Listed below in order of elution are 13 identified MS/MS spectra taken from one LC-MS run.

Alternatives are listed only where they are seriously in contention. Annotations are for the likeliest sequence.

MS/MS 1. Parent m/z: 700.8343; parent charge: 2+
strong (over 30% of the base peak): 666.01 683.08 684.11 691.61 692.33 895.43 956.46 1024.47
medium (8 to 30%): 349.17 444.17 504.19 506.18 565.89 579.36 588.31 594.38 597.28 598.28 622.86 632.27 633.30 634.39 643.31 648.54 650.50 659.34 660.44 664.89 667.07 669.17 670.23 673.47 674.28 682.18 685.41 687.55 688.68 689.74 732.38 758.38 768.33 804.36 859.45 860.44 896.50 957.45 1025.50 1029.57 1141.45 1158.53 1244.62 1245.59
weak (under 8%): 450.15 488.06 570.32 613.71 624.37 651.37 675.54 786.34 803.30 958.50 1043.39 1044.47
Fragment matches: {"a4": 349.17, "b5-18": 488.06, "y4": 504.19, "b5": 506.18, "y9(2+)": 594.38, "y10-18(2+)": 613.71, "y10(2+)": 622.86, "y5": 633.30, "y5 13C": 634.39, "b6": 669.17, "b6 13C": 670.23, "prec-18(2+)": 691.61, "y6": 732.38, "b7": 768.33, "y7": 895.43, "y7 13C": 896.50, "y8": 1024.47, "y8 13C": 1025.50, "b10": 1141.45, "y10": 1244.62, "y10 13C": 1245.59}
Putative peptide: GVGYEYVEEDLK
How sure: firm
Molecular formula: C63H93N13O23; Matched intensity: 39%

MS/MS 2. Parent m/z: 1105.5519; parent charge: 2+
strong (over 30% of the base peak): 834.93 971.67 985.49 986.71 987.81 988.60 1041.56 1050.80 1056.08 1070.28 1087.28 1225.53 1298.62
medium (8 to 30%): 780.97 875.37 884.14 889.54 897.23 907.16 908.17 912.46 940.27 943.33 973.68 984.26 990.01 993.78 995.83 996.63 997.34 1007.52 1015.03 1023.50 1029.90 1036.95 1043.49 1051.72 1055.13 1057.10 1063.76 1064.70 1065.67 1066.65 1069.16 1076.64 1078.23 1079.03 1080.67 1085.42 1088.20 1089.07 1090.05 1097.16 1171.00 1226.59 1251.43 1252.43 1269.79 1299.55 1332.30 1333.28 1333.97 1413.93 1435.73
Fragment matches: {"b8": 912.46, "y9": 985.49, "b11": 1225.53, "b11 13C": 1226.59, "y12": 1298.62, "y12 13C": 1299.55, "y13": 1435.73}
Putative peptide: YIIEAANHPTDPEADEILAK
How sure: good
Molecular formula: C98H152N24O34; Matched intensity: 16%

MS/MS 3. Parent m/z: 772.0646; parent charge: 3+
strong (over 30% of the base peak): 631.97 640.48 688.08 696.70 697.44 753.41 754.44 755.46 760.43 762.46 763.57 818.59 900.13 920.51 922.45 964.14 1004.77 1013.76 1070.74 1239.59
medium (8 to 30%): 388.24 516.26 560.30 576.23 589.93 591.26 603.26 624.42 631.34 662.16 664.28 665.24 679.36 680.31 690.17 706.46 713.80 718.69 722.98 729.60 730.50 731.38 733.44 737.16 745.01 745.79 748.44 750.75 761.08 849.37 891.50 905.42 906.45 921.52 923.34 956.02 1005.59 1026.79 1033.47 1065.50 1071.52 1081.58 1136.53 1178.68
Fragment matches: {"y3": 388.24, "y4": 516.26, "b13(2+)": 589.93, "b14-18(2+)": 631.34, "b14(2+)": 640.48, "y5": 679.36, "b15-18(2+)": 688.08, "b15(2+)": 696.70, "y13(2+)": 753.41, "b17(2+)": 818.59, "b18(2+)": 900.13, "y7-17": 905.42, "y7-17 13C": 906.45, "y7": 922.45, "y7 13C": 923.34, "b19(2+)": 964.14, "b20(2+)": 1013.76, "b12 or y20(2+)": 1065.50, "b21(2+)": 1070.74, "y9": 1136.53, "b13": 1178.68}
Putative peptide: AIAAHSGSDVVGITINEYQVNR
How sure: good
Molecular formula: C99H160N30O34; Matched intensity: 44%

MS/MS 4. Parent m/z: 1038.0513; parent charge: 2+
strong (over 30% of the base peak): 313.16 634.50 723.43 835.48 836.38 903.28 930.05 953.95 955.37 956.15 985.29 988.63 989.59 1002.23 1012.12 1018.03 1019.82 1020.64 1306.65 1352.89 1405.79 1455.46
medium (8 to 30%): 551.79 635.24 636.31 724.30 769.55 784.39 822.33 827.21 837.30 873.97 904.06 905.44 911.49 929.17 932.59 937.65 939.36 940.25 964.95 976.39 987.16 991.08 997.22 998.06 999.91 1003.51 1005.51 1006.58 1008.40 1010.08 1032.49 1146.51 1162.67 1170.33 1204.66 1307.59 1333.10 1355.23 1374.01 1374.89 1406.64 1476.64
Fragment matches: {"y6": 723.43, "y6 13C": 724.30, "b7": 769.55, "b8-18": 911.49, "y9": 1032.49, "y11": 1306.65, "y11 13C": 1307.59, "b12": 1352.89, "y12": 1405.79, "y12 13C": 1406.64}
Putative peptide: LKEVEAVC(+57.02)NPIVSAVYQR
How sure: good
Molecular formula: C91H151N25O28S; Matched intensity: 15%

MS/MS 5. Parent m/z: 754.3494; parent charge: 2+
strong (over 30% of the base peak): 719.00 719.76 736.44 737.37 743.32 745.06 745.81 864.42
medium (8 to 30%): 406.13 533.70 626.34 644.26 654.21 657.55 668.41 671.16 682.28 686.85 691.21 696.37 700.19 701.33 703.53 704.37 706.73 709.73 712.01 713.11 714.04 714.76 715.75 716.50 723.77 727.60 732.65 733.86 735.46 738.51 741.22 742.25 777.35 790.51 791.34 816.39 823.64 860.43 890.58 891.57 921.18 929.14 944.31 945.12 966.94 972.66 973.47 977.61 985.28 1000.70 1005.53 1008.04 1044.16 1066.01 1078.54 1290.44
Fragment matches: {"y4": 406.13, "b6-18": 626.34, "b6": 644.26, "prec-18(2+)": 745.06, "y7": 777.35, "b8": 860.43, "y8": 864.42, "b9": 973.47, "y9": 977.61, "y10": 1078.54, "b12": 1290.44}
Putative peptide: DNAETISELEGMAK
How sure: firm
Molecular formula: C61H102N16O26S; Matched intensity: 21%

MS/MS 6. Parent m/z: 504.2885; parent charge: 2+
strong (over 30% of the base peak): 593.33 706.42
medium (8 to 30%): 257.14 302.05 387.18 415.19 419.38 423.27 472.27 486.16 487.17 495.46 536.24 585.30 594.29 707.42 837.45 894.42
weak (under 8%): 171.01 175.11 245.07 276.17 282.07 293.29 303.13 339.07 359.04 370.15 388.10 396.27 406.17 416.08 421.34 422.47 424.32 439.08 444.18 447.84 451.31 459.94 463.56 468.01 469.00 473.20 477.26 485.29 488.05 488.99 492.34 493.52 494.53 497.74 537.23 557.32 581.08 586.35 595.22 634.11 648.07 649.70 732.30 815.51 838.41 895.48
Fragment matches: {"b2": 171.01, "y1": 175.11, "y2": 276.17, "b3": 302.05, "a4": 387.18, "b4": 415.19, "b4 13C": 416.08, "y7(2+)": 419.38, "y3": 423.27, "y3 13C": 424.32, "b5": 472.27, "b5 13C": 473.20, "prec-18(2+)": 495.46, "y4": 536.24, "y4 13C": 537.23, "a6": 557.32, "b6": 585.30, "b6 13C": 586.35, "y5": 593.33, "y5 13C": 594.29, "y6": 706.42, "y6 13C": 707.42, "b7": 732.30, "y7": 837.45, "y7 13C": 838.41, "y8": 894.42, "y8 13C": 895.48}
Putative peptide: IGMLGLFTR
How sure: firm
Molecular formula: C46H78N12O11S; Matched intensity: 78%

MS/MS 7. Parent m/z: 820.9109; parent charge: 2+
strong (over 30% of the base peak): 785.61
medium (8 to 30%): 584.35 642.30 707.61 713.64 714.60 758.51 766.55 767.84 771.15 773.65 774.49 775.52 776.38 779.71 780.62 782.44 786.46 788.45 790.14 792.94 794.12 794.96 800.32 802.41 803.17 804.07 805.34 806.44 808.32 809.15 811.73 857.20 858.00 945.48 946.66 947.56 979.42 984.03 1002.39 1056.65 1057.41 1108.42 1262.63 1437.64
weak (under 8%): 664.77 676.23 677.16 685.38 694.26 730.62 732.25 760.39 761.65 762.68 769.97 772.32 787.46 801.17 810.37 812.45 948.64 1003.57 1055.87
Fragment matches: {"y6": 584.35, "b6-18": 676.23, "b6-17": 677.16, "y7": 685.38, "b6": 694.26, "y8-18": 782.44, "y8": 800.32, "y8 13C": 801.17, "prec-18(2+)": 811.73, "y9": 947.56, "y9 13C": 948.64, "b9": 1057.41, "y12": 1262.63, "b13": 1437.64}
Putative peptide: NTYSDLFDTPVLAGK
How sure: good
Molecular formula: C74H113N17O25; Matched intensity: 18%

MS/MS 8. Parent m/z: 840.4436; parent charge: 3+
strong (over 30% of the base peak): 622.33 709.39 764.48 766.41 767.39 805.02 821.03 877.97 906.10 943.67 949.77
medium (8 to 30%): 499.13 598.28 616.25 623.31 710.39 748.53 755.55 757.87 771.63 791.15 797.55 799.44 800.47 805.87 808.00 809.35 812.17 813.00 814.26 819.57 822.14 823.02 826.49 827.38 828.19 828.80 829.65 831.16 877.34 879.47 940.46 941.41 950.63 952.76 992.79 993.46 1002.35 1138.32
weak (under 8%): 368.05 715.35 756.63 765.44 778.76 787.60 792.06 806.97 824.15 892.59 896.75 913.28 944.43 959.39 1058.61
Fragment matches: {"b3-18": 368.05, "b4-18": 499.13, "b5-18": 598.28, "b5": 616.25, "y6": 622.33, "y6 13C": 623.31, "y7": 709.39, "y7 13C": 710.39, "y14-18(2+)": 715.35, "b13-18(2+)": 755.55, "b13(2+)": 764.48, "y8": 766.41, "y8 13C": 767.39, "b14(2+)": 821.03, "b15(2+)": 877.34, "y9": 879.47, "b16(2+)": 906.10, "b17-18(2+)": 940.46, "y18-18(2+)": 943.67, "b17(2+)": 949.77, "y18(2+)": 952.76, "b8": 959.39, "y19(2+)": 1002.35, "y20-18(2+)": 1058.61}
Putative peptide: EQQMVDLDLQQQALLGSPPPLAK
How sure: good
Molecular formula: C110H183N29O36S; Matched intensity: 58%

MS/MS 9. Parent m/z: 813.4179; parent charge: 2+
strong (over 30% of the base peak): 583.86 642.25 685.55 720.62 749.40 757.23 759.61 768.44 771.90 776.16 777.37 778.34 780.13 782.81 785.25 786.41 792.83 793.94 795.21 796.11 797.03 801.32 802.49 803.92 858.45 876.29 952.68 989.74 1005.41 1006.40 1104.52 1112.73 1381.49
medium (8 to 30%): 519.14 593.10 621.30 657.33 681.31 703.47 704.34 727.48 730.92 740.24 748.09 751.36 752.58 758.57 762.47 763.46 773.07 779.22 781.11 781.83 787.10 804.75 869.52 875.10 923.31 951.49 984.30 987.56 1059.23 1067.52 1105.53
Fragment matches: {"b6": 621.30, "y6": 642.25, "y7-17 or a7": 740.24, "y7": 757.23, "b7": 768.44, "y8": 858.45, "b8": 869.52, "b9": 984.30, "y9": 1005.41, "y9 13C": 1006.40, "y10": 1104.52, "y10 13C": 1105.53}
Putative peptide: GFGFIVFTDPAVAER
How sure: good
Molecular formula: C77H112N18O21; Matched intensity: 23%

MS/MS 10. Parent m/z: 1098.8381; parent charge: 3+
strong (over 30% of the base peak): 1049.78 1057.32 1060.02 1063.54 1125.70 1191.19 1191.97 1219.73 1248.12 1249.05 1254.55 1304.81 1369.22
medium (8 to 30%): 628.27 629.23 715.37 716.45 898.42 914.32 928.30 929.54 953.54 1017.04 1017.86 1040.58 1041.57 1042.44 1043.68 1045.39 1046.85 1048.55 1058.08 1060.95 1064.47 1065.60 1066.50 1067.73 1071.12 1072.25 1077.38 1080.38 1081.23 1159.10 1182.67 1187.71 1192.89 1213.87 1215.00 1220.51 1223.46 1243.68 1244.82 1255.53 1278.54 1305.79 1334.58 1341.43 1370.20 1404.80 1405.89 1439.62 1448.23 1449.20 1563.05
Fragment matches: {"y12(2+)": 716.45, "b9": 914.32, "y8": 928.30, "y16(2+)": 953.54, "y27(3+)": 1042.44, "b10": 1045.39, "y18(2+)": 1060.02, "y19(2+)": 1125.70, "y20(2+)": 1191.19, "y22(2+)": 1304.81, "y23(2+)": 1369.22, "y24(2+)": 1404.80, "y25(2+)": 1448.23, "y27(2+)": 1563.05}
Putative peptide: VANDSAENIMMNVSEEELYNLPTAEFAHR
How sure: good
Molecular formula: C140H216N38O50S2; Matched intensity: 31%

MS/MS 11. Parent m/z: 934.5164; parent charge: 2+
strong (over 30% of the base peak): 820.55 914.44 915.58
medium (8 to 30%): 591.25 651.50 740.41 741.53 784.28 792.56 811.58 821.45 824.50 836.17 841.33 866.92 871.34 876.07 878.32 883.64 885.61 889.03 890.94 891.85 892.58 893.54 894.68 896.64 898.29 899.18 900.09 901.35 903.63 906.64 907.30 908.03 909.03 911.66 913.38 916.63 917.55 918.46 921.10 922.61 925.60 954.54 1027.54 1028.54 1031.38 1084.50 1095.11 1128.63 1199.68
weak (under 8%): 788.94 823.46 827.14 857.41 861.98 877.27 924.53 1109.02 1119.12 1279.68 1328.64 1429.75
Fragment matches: {"y5": 591.25, "b7": 740.41, "y15(2+)": 820.55, "b8-18": 823.46, "b8": 841.33, "y8": 914.44, "y8 13C": 915.58, "prec-18(2+)": 925.60, "b9": 954.54, "y9": 1027.54, "y9 13C": 1028.54, "y10": 1128.63, "y11": 1199.68, "y12": 1328.64, "y13": 1429.75}
Putative peptide: DLPITEATLPLIDLDTK
How sure: firm
Molecular formula: C84H142N18O29; Matched intensity: 39%

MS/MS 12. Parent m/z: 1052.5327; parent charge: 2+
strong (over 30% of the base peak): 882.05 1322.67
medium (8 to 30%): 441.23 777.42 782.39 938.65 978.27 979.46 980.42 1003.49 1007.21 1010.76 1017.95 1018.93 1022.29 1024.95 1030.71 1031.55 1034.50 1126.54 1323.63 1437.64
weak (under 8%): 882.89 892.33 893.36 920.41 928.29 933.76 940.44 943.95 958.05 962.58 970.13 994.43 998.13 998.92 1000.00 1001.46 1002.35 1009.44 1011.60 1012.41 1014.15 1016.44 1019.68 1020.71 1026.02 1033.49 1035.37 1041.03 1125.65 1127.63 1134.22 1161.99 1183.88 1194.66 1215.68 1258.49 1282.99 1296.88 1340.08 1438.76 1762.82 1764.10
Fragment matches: {"y7": 777.42, "b7": 782.39, "y16(2+)": 882.05, "y8": 892.33, "y8 13C": 893.36, "y17(2+)": 938.65, "y9": 979.46, "b10": 1125.65, "y10": 1126.54, "y10 13C": 1127.63, "b11-18": 1194.66, "y12": 1322.67, "y12 13C": 1323.63, "y13": 1437.64, "y13 13C": 1438.76, "y16": 1762.82}
Putative peptide: DILPDLDPVFSDPYSAALR
How sure: good
Molecular formula: C96H146N22O31; Matched intensity: 45%

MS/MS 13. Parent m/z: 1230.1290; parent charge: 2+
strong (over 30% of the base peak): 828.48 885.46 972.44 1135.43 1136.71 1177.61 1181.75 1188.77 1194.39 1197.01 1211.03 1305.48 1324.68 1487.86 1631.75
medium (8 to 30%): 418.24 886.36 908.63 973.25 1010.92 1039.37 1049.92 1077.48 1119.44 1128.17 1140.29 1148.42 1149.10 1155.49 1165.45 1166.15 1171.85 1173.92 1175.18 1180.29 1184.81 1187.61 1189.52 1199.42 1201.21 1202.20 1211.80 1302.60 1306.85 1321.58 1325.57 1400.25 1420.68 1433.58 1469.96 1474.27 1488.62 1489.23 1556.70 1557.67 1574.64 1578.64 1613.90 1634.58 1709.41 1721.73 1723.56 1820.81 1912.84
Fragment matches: {"y4": 418.24, "y8": 828.48, "y9": 885.46, "y9 13C": 886.36, "y10": 972.44, "y10 13C": 973.25, "b10": 1039.37, "y11": 1135.43, "y23(2+)": 1194.39, "y13": 1305.48, "b13": 1324.68, "b13 13C": 1325.57, "y14": 1420.68, "b14": 1487.86, "b15-18": 1556.70, "b15-18 13C": 1557.67, "b15": 1574.64, "b16-18": 1613.90, "b16": 1631.75, "y16": 1634.58, "y17": 1721.73, "b19": 1912.84}
Putative peptide: ADLLVLLSDVDGLYSGPPSEPSSK
How sure: firm
Molecular formula: C109H175N25O39; Matched intensity: 51%

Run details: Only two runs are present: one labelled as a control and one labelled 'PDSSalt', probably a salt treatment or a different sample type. enzyme=trypsin. Fragmentation = CID. Fragments were measured at unit resolution, so match them within 0.5 m/z.